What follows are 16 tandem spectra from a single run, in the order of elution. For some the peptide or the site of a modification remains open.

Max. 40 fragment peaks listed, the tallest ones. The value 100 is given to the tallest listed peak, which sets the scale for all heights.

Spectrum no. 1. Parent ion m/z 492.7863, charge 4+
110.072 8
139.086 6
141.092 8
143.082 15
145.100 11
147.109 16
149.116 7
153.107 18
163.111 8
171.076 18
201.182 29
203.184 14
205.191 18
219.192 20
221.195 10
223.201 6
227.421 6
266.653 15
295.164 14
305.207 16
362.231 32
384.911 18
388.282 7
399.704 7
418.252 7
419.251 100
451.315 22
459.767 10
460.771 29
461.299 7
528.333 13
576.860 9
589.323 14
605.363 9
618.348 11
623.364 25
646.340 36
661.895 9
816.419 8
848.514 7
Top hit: (itraq8)-GGP(ox)GGP(ox)GPK(itraq8)GDK(itraq8)
Chance of being right: 75%
Could also be: n/a
Fragment ions:
- y1, 451.315
- y3, 623.364
- y4++, 528.333
- y5++, 576.860
- y5+++, 384.911
- y6++, 605.363
- y7++, 661.895
- b1, 362.231
- b2, 419.251
- b4, 589.323
- b5, 646.340
- b7, 816.419
- a5, 618.348
- int. GP(ox)-CO, 143.082
- int. GP(ox), 171.076

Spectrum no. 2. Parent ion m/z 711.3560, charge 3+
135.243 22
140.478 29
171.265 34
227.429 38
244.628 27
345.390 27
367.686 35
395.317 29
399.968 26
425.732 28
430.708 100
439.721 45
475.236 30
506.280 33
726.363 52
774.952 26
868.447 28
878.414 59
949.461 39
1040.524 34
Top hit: (itraq8)-GGSGGGGSGAAAATAATAGGQHR with an M+1 precursor
Chance of being right: 90%
Could also be: n/a
Share of listed intensity explained: 33%
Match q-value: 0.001
Protein's organism: Capra hircus
Fragment ions:
- y7, 726.363
- y9, 868.447
- y11, 1040.524
- b3, 506.280
- b9, 878.414
- b10, 949.461

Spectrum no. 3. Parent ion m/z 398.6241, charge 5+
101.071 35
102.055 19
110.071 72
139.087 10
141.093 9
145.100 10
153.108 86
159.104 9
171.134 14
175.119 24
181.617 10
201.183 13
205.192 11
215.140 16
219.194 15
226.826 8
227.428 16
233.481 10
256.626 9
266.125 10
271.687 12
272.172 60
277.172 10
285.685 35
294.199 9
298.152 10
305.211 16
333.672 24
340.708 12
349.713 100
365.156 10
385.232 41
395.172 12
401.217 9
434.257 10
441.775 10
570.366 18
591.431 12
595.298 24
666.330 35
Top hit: K(itraq8)HQALQAEIAGHEPR
Chance of being right: 65%
Could also be: (itraq8)-KHQALQAEIAGHEPR 30%
The doubt is over which residue is modified.
Fragment ions, taking the likeliest candidate:
- y1, 175.119
- y2, 272.172
- y3, 401.217
- y5, 595.298
- y5++, 298.152
- y6, 666.330
- y6++, 333.672
- b2, 570.366
- b2++, 285.685
- b3++, 349.713
- b3+++, 233.481
- b4++, 385.232
- b5++, 441.775
- b2-NH3++, 277.172
- b3-H2O++, 340.708
- int. HQ, 266.125
- imm. Q, 101.071
- imm. E, 102.055
- imm. H, 110.071
- intact tag, 305.211

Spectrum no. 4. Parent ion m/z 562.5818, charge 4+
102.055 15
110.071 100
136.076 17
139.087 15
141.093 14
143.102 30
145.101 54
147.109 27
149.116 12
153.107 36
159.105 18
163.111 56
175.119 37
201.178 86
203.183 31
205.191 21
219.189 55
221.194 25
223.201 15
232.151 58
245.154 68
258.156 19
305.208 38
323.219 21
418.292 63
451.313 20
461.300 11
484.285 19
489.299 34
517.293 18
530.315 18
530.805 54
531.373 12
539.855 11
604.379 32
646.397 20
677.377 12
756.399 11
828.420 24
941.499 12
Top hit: (itraq8)-LIDK(itraq8)EVISHD(cam)TRR
Chance of being right: 35%
Could also be: (itraq8)-LIDK(itraq8)EVISH(cam)DTRR 30%
The doubt is over which residue is modified.
Fragment ions, taking the likeliest candidate:
- y1, 175.119
- y6, 828.420
- y7, 941.499
- b1, 418.292
- b2, 531.373
- b3, 646.397
- b4++, 539.855
- b5++, 604.379
- int. DK(itraq8)E, 677.377
- imm. E, 102.055
- imm. H, 110.071

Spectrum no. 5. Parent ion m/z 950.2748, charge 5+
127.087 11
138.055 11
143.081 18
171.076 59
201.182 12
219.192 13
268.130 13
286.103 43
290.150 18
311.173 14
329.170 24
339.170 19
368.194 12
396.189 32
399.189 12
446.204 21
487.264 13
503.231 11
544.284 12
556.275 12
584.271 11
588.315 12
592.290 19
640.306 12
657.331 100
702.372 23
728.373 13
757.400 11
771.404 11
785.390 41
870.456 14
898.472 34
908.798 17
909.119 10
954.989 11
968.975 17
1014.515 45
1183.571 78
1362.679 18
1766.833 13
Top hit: no reliable match

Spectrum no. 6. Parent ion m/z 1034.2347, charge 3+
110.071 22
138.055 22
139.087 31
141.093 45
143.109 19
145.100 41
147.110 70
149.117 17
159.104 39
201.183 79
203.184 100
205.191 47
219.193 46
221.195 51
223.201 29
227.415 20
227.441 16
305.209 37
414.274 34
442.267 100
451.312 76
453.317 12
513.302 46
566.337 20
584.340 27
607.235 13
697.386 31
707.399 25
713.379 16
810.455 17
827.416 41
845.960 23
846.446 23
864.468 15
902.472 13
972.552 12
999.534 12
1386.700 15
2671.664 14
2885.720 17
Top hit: (itraq8)-HAAENPGK(itraq8)YNILGTNTIMDK(itraq8) with an M+1 precursor
Chance of being right: 70%
Could also be: (itraq8)-HAAENPGK(itraq8)YN(deam)ILGTNTIMDK(itraq8) 25%; (itraq8)-HAAENPGK(itraq8)YNILGTN(deam)TIMDK(itraq8) 5%
Deamidation and a 13C precursor both add about 1 Da.
Fragment ions, taking the likeliest candidate:
- y1, 451.312
- y2, 566.337
- y3, 697.386
- y4, 810.455
- b1, 442.267
- b2, 513.302
- b3, 584.340
- b4, 713.379
- b5, 827.416
- b8++, 707.399
- a1, 414.274
- imm. H, 110.071
- intact tag, 305.209

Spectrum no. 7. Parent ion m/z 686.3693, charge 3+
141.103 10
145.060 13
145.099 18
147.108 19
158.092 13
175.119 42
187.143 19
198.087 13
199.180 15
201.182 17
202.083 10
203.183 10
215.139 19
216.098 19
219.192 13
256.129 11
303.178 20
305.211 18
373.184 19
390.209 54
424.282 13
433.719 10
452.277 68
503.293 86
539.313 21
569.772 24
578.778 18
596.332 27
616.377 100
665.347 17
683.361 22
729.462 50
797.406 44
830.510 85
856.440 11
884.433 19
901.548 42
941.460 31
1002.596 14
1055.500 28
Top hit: (itraq8)-FSGSNSGNTATLLISGAR
Chance of being right: 75%
Could also be: n/a
Fragment ions:
- y1, 175.119
- y3, 303.178
- y4, 390.209
- y5, 503.293
- y6, 616.377
- y7, 729.462
- y8, 830.510
- y9, 901.548
- y10, 1002.596
- b1, 452.277
- b2, 539.313
- b3, 596.332
- b4, 683.361
- b5, 797.406
- b6, 884.433
- b7, 941.460
- b8, 1055.500
- y1-NH3, 158.092
- y4-NH3, 373.184
- b4-H2O, 665.347
- a1, 424.282
- a6, 856.440
- int. SG, 145.060
- int. TL-CO, 187.143
- int. NT-H2O, 198.087
- int. SN, 202.083
- int. TL, 215.139
- int. NT, 216.098
- intact tag, 305.211

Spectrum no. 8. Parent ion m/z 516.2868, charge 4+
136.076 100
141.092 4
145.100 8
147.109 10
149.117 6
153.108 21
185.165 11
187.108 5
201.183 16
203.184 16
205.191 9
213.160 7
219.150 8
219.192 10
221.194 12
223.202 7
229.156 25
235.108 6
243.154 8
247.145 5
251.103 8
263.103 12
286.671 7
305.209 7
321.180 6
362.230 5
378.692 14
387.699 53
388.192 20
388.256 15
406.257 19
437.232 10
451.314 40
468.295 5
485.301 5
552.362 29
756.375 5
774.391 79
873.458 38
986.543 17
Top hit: (itraq8)-TPS(-h2o)SDVLVFDYTK(itraq8)
Chance of being right: 40%
Could also be: (itraq8)-T(-h2o)PSSDVLVFDYTK(itraq8) 25%; (itraq8)-TPSS(-h2o)DVLVFDYTK(itraq8) 10%; (itraq8)-TPSSD(-h2o)VLVFDYTK(itraq8) 10%
The doubt is over which residue is modified.
Fragment ions, taking the likeliest candidate:
- y1, 451.314
- y2, 552.362
- b1, 406.257
- b5, 774.391
- b6, 873.458
- b7, 986.543
- b2-H2O, 485.301
- b5-H2O, 756.375
- int. VL-CO, 185.165
- int. VL, 213.160
- int. VF-CO, 219.150
- int. FD-CO, 235.108
- int. VF, 247.145
- int. FD, 263.103
- imm. Y, 136.076
- intact tag, 305.209

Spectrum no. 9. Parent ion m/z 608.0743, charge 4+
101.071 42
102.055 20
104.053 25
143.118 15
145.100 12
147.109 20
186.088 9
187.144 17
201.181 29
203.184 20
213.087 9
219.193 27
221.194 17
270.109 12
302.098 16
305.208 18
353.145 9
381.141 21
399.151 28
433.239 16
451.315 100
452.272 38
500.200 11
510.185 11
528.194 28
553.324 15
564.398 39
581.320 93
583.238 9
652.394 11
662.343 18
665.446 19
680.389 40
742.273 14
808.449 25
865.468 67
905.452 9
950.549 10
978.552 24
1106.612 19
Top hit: (itraq8)-FEVQGLQPN(deam)GEEMTLK(itraq8)
Chance of being right: 90%
Could also be: n/a
Share of listed intensity explained: 69%
Protein's organism: Capra hircus
Fragment ions:
- y1, 451.315
- y2, 564.398
- y3, 665.446
- y9++, 662.343
- b2, 581.320
- b3, 680.389
- b4, 808.449
- b5, 865.468
- b6, 978.552
- b7, 1106.612
- a2, 553.324
- a3, 652.394
- int. QG, 186.088
- int. PN(deam), 213.087
- int. PN(deam)G, 270.109
- int. N(deam)GE, 302.098
- int. PN(deam)GE, 399.151
- int. PN(deam)GEE, 528.194
- imm. Q, 101.071
- imm. E, 102.055
- imm. M, 104.053
- intact tag, 305.208

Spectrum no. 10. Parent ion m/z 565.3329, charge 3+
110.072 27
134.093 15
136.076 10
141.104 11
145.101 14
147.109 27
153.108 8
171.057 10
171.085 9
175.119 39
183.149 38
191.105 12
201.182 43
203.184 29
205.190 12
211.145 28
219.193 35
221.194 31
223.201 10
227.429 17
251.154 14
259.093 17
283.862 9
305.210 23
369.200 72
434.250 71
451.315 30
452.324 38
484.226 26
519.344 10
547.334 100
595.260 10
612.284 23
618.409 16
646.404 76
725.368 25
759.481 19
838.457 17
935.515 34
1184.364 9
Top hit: (itraq8)-ELVIPLIQN(deam)GHR
Chance of being right: 99%
Could also be: n/a
Share of listed intensity explained: 61%
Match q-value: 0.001
Protein's organism: Capra hircus
Fragment ions:
- y1, 175.119
- y3, 369.200
- y4, 484.226
- y5, 612.284
- y6, 725.368
- y7, 838.457
- y8, 935.515
- b1, 434.250
- b2, 547.334
- b3, 646.404
- b4, 759.481
- y5-NH3, 595.260
- a2, 519.344
- a3, 618.409
- int. IP-CO, 183.149
- int. IP, 211.145
- imm. H, 110.072
- intact tag, 305.210

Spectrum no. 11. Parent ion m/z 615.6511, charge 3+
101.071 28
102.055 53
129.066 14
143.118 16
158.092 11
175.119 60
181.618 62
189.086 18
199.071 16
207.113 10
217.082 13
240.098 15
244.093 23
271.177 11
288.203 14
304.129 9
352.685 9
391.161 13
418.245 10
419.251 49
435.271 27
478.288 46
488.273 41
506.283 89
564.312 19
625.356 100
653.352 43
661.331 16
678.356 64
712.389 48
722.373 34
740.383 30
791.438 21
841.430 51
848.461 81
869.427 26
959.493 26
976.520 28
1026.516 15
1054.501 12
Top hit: unidentified

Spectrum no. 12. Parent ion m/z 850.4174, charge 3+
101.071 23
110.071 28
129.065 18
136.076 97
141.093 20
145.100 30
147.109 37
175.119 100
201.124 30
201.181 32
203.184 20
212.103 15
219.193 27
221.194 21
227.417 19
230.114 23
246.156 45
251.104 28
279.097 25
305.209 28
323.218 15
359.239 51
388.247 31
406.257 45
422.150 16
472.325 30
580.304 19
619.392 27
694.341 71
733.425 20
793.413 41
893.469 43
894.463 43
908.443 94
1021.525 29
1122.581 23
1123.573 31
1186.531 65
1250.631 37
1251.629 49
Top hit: (itraq8)-TC(pam)NVDYDIGATQC(cam)NFILAR
Chance of being right: 90%
Could also be: n/a
Share of listed intensity explained: 71%
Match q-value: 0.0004
Fragment ions:
- y1, 175.119
- y2, 246.156
- y3, 359.239
- y4, 472.325
- y5, 619.392
- y6, 733.425
- y7, 893.469
- y8, 1021.525
- y9, 1122.581
- y11, 1250.631
- b1, 406.257
- b2, 580.304
- b3, 694.341
- b4, 793.413
- b5, 908.443
- b7, 1186.531
- int. GA, 129.065
- int. TQ-H2O, 212.103
- int. TQ, 230.114
- int. DY-CO, 251.104
- int. DY, 279.097
- int. C(cam)NF, 422.150
- imm. Q, 101.071
- imm. Y, 136.076
- y11 13C, 1251.629

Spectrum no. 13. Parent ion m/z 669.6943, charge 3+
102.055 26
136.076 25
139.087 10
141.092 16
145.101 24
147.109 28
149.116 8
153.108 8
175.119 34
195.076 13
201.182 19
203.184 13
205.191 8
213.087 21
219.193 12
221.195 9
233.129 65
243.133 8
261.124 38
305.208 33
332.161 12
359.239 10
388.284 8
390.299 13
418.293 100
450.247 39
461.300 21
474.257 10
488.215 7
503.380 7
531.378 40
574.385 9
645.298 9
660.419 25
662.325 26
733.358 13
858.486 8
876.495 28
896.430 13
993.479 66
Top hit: (itraq8)-LRDEELTELEDALR with an M+1 precursor
Chance of being right: 30%
Could also be: n/a
Fragment ions:
- y1, 175.119
- y3, 359.239
- b1, 418.293
- b5++, 474.257
- a1, 390.299
- imm. E, 102.055

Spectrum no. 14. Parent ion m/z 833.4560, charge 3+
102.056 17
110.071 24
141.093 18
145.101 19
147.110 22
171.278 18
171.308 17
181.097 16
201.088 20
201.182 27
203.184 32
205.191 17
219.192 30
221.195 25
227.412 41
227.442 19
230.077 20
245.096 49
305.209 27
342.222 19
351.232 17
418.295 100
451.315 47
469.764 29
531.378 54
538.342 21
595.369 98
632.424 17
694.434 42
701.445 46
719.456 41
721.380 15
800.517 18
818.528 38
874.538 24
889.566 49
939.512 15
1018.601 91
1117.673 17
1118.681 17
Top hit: (itraq8)-LITSVAEVVNN(deam)DPM(ox)VGSK(itraq8)
Chance of being right: 45%
Could also be: (itraq8)-LITSVAEVVN(deam)NDPM(ox)VGSK(itraq8) 40%
Fragment ions, taking the likeliest candidate:
- y1, 451.315
- y2, 538.342
- y3, 595.369
- y4, 694.434
- y6++, 469.764
- b1, 418.295
- b2, 531.378
- b3, 632.424
- b4, 719.456
- b5, 818.528
- b6, 889.566
- b7, 1018.601
- b8, 1117.673
- b4-H2O, 701.445
- b5-H2O, 800.517
- int. AE, 201.088
- int. NN(deam), 230.077
- int. PM(ox), 245.096
- imm. E, 102.056
- intact tag, 305.209
- b8 13C, 1118.681

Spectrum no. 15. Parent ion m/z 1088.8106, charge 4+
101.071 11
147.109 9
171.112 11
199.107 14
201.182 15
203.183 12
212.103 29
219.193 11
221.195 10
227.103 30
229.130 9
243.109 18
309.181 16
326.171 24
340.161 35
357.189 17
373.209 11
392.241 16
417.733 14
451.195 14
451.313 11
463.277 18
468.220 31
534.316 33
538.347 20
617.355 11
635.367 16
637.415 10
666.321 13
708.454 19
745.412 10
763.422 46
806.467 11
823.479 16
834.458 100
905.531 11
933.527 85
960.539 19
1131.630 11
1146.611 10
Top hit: (itraq8)-SAATQAVPTPNQQPEVFYNQIFINNEWHDAVSK(itraq8)
Chance of being right: 90%
Could also be: n/a
Share of listed intensity explained: 83%
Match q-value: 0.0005
Protein's organism: Capra hircus
Cleavage: one end was not made by the enzyme
Fragment ions:
- y1, 451.313
- y2, 538.347
- y3, 637.415
- y4, 708.454
- y5, 823.479
- y6, 960.539
- y7, 1146.611
- b1, 392.241
- b2, 463.277
- b3, 534.316
- b4, 635.367
- b5, 763.422
- b6, 834.458
- b7, 933.527
- b9, 1131.630
- b4-H2O, 617.355
- b5-H2O, 745.412
- a6, 806.467
- a7, 905.531
- int. AV, 171.112
- int. PT, 199.107
- int. PN, 212.103
- int. PE, 227.103
- int. NQ, 243.109
- int. PEV, 326.171
- int. PNQ, 340.161
- int. PNQQ, 468.220
- int. PTPNQQ, 666.321
- imm. Q, 101.071

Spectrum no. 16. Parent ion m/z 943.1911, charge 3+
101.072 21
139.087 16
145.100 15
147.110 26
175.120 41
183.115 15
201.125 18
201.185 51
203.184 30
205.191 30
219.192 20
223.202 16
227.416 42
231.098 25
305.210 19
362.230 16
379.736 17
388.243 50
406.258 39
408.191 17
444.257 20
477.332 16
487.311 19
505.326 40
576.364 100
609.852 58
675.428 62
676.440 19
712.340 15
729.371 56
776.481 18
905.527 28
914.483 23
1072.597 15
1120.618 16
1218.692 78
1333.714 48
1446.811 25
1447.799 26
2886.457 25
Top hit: (itraq8)-TVAVTESQFLIN(deam)GK(itraq8)PFYFR with an M+1 precursor
Chance of being right: 90%
Could also be: n/a
Share of listed intensity explained: 62%
Fragment ions:
- y1, 175.120
- y5, 729.371
- y7, 1218.692
- y7++, 609.852
- y8, 1333.714
- y9, 1446.811
- b1, 406.258
- b2, 505.326
- b3, 576.364
- b4, 675.428
- b5, 776.481
- b6, 905.527
- b8, 1120.618
- y5-NH3, 712.340
- b2-H2O, 487.311
- a2, 477.332
- int. VT, 201.125
- int. TE, 231.098
- int. PFY, 408.191
- imm. Q, 101.072
- intact tag, 305.210

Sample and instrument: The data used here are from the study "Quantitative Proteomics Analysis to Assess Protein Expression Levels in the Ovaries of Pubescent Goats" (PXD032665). Organism: Capra hircus. Sample conditions: strain: Anhui white goat; material: ovary; itraq mix: prepubertal and pubertal ovaries. Proteins were proteolysed with trypsin. The instrument used was Q Exactive HF.